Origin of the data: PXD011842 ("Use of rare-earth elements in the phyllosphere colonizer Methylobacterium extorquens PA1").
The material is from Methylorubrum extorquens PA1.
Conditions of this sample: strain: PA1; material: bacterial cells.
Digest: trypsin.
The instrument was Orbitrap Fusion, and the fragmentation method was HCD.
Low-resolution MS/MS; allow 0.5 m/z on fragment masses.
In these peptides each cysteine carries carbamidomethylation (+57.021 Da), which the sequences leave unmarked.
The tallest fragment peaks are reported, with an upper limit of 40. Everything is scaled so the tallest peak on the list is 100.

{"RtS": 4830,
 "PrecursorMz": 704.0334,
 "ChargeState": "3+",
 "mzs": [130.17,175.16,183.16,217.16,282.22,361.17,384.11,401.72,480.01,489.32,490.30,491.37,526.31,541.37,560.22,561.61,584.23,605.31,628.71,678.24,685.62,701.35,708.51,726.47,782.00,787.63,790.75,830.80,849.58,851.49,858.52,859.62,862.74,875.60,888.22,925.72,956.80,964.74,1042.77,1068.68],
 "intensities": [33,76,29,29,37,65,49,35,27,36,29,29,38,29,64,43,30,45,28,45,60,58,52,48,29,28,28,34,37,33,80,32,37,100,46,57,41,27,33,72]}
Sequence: M[+15.9949]NVGQILETHLGWAAAGLGR
Probability correct: 0.90
Mass error: -0.3 ppm
Share of listed intensity explained: 30%
Bonds covered: 5 of 19
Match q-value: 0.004
Source protein: DNA-directed RNA polymerase subunit beta (rpoB, A9W8N8)
Residues: 1127-1146
Measured neutral mass: 2109.078 Da
Assignments: 175.16 [y1+], 361.17 [b3+], 526.31 [y6-H2O+], 584.23 [y17+++], 605.31 [y12++], 726.47 [y14++], 858.52 [y9+], 859.62 [y9+ iso1], 875.60 [y17++]